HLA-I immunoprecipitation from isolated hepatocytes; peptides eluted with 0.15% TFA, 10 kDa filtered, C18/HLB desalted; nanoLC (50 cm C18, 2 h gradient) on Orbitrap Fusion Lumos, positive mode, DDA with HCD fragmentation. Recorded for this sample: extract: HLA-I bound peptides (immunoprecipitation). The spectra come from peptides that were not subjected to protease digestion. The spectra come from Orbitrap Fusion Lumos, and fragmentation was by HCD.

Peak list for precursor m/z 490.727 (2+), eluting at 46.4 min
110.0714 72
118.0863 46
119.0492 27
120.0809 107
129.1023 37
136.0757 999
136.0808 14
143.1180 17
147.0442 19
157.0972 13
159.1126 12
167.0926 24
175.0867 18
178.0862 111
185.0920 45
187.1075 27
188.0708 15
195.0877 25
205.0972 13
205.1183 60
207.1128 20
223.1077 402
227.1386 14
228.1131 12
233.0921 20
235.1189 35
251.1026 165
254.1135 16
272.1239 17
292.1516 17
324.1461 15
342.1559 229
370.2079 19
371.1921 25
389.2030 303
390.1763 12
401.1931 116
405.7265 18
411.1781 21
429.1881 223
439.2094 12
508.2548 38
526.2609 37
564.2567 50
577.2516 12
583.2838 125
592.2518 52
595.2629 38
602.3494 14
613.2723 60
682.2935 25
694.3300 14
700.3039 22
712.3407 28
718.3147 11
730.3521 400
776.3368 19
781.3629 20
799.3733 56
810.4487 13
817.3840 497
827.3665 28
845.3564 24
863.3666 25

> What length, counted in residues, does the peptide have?
The peptide is 9 residues long.

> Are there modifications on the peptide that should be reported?
No modifications to list.

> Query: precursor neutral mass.
Neutral mass: 979.439 Da; formula: (m/z − 1.00728) × 2.

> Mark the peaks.
y1 = 118.0863, y2 = 205.1183, y3 = 292.1516, y4 = 389.2030, y5 = 526.2609, y6 = 583.2838, y7 = 730.3521, y8 = 817.3840, b2 = 251.1026, b5 = 592.2518, b7 = 776.3368, b8 = 863.3666, y2-18 = 187.1075, y4-18 = 371.1921, y5-18 = 508.2548, y7-18 = 712.3407, y8-18 = 799.3733, b2-18 = 233.0921, b8-18 = 845.3564, a2 = 223.1077, a5 = 564.2567, int. PS-28 = 157.0972, int. GH-28 = 167.0926, int. PS = 185.0920, int. GH = 195.0877, int. FG = 205.0972, int. HP = 235.1189, int. PSS-18 = 254.1135, int. PSS = 272.1239, int. FGH = 342.1559, int. SFGH = 429.1881, int. FGHP = 439.2094, imm(H) = 110.0714, imm(F) = 120.0809, imm(Y) = 136.0757

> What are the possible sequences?
1. YSFGHPSSV (0.99)

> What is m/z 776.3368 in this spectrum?
The ion b7 accounts for m/z 776.3368: the first 7 residues (YSFGHPS), charge 1+.

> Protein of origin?
Carbamoyl-phosphate synthase [ammonia], mitochondrial (CPS1, P31327), residues 59 to 67.

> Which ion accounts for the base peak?
The peak at m/z 136.0757 is the ion imm(Y), which here means the immonium ion of tyrosine.